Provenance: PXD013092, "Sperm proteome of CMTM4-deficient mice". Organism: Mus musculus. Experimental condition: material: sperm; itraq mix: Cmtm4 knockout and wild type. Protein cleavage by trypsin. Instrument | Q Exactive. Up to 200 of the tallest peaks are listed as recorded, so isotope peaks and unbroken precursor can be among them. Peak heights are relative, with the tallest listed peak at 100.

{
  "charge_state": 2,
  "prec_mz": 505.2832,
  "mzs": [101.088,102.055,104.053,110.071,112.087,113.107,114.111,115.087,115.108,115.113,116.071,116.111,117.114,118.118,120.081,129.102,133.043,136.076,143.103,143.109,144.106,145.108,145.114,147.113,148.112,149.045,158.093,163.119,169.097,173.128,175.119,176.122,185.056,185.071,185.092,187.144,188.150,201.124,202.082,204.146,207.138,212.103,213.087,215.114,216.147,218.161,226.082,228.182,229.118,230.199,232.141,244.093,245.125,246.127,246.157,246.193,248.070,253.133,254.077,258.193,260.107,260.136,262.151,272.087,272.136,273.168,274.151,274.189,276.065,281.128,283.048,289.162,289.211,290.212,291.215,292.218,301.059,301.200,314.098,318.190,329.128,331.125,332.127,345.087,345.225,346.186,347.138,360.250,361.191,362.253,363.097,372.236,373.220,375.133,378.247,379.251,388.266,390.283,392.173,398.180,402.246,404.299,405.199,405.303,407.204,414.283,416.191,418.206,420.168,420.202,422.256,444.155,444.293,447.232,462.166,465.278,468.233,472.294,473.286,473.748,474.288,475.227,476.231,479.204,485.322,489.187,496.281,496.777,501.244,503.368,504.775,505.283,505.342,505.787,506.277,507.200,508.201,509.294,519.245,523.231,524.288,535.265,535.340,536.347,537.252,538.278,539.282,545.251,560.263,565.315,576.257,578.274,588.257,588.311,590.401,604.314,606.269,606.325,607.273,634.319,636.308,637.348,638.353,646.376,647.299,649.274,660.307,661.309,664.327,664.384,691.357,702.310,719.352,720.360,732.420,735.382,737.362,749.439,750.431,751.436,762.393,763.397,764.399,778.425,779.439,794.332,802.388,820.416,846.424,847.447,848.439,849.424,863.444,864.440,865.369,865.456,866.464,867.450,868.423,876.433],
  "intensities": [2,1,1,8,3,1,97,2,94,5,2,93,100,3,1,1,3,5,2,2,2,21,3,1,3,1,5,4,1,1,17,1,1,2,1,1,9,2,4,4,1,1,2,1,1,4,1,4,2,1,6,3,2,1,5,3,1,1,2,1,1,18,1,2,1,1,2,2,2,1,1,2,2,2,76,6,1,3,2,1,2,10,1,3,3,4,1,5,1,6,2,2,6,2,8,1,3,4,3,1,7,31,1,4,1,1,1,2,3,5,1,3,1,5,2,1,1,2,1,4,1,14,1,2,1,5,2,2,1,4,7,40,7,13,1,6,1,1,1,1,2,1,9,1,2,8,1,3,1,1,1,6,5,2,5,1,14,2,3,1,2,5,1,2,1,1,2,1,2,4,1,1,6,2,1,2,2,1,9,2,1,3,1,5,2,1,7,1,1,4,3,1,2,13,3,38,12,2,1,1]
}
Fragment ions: 291.215 y1 +K(itraq4), 404.299 y2 +L, 535.340 y3 +M, 664.384 y4 +E, 778.425 y6 +GG, 232.141 b1 +(itraq4)-S, 289.162 b2 +G, 346.186 b3 +G, 475.227 b4 +E, 606.269 b5 +M, 719.352 b6 +L, 274.189 y1-NH3, 646.376 y4-H2O, 588.257 b5-H2O, 204.146 a1, 318.190 a3, 447.232 a4, 578.274 a5, 691.357 a6, 496.281 precursor-H2O(2+), 505.283 precursor(2+), 226.082 internal GGE-H2O, 244.093 internal GGE, 375.133 internal GGEM, 102.055 imm. E, 104.053 imm. M, 145.108 cleaved tag, 114.111 reporter ion, 115.108 reporter ion, 115.113 reporter ion, 116.111 reporter ion, 117.114 reporter ion, 118.118 reporter ion 13C, 292.218 y1 13C, 405.303 y2 13C, 476.231 b4 13C, 505.787 precursor(2+) 13C, 536.347 y3 13C, 607.273 b5 13C, 720.360 b6 13C
Assignment: (itraq4)-SGGEMLK(itraq4) (prob. 0.99)
Modified residues: an iTRAQ 4-plex tag on the N-terminus and an iTRAQ 4-plex tag on K7
Chemical formula: C37[13C]6H76N10[15N]2O13S
Calculated monoisotopic mass: 1008.5518 Da
Share of listed intensity explained: 60%
Cleavages seen: 6 of 6
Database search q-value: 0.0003
Source protein: HEAT repeat-containing protein 5B (Heatr5b, Q8C547)
Location: 288-294
Taxon: Mus musculus
Precursor neutral mass: 1008.552 Da
Residues whose order the peaks leave open: none